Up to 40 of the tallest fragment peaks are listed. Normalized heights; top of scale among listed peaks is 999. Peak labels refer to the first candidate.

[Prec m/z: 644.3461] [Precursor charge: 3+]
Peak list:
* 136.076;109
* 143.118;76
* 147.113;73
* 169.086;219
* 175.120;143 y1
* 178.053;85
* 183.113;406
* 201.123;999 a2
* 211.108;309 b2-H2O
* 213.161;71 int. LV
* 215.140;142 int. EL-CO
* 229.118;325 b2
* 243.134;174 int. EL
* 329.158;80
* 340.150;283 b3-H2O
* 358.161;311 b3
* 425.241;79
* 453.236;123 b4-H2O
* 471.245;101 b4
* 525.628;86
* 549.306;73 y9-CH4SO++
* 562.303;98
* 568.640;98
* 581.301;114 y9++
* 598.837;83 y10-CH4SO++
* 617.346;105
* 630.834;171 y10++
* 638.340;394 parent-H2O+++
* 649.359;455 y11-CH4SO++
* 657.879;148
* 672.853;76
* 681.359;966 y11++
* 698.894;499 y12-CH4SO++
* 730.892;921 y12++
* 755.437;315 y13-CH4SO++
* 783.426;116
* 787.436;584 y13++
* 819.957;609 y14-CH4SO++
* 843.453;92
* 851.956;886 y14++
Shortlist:
  EVELVTVRHQM[Oxidation]FAVTR, fairly confident, 90%
Molecular formula: C84H139N25O25S; Calculated mass: 1930.0095 Da; Precursor mass error: +3.6 ppm; Measured neutral mass: 1930.016 Da; Residues the ladder does not order: E1-V2, R8-T15

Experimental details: Organism: Xenopus laevis. Proteolysis: trypsin. The mass spectrometer used for acquisition was Q Exactive.